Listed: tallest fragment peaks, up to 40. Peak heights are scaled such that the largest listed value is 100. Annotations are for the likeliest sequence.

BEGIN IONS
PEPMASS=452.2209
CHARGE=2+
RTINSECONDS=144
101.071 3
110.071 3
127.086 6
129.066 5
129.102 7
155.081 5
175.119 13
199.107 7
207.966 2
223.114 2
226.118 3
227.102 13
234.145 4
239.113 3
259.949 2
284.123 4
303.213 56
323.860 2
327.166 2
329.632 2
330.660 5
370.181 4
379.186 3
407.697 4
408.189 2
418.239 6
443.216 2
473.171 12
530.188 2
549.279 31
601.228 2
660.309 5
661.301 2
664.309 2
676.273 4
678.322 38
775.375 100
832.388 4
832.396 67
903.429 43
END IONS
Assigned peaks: 175.12 [y1 +R] | 303.21 [y2 +K] | 418.24 [y3 +D] | 549.28 [y4 +M] | 678.32 [y5 +E] | 775.38 [y6 +P] | 832.40 [y7 +G] | 129.07 [b2 +AG] | 226.12 [b3 +P] | 601.23 [b6 +EMD] | 660.31 [y5-H2O] | 661.30 [y5-NH3] | 330.66 [y5-H2O^2] | 379.19 [y6-H2O^2] | 407.70 [y7-H2O^2] | 408.19 [y7-NH3^2] | 101.07 [a2] | 443.22 [prec-H2O^2] | 903.43 [prec] | 127.09 [internal-GP-CO] | 155.08 [internal-GP] | 199.11 [internal-PE-CO] | 227.10 [internal-PE] | 284.12 [internal-GPE] | 473.17 [internal-PEMD]
Top candidate: AGPEMDKR
Estimated confidence: high, 99%
PTMs: none; Intensity explained: 91%; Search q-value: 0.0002; Neutral mass: 902.427 Da; Stretches of unproven order: none

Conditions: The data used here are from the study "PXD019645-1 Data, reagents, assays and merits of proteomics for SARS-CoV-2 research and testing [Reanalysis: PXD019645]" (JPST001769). Digested with trypsin. MS instrument: Orbitrap Fusion Lumos.